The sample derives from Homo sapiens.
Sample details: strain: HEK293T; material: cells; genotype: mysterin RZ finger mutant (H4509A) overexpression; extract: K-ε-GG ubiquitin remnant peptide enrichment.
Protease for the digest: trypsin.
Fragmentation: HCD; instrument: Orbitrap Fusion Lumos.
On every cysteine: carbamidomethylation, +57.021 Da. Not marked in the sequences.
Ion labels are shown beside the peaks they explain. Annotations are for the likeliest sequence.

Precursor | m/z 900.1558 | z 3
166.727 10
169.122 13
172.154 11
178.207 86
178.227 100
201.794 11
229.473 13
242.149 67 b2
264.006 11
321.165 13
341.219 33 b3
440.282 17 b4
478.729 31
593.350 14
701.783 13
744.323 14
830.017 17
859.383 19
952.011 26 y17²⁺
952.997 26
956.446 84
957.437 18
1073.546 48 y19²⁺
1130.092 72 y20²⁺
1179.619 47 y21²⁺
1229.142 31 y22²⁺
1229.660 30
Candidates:
- LQVVLNESNADTYAGRPLPSK(+114.04)AIK, uncertain, 50%
- LQVVLNESNADTYAGRPLPSKAIK(+114.04), outside chance, 10%
- something else, uncertain, 40%
The site of the modification is ambiguous.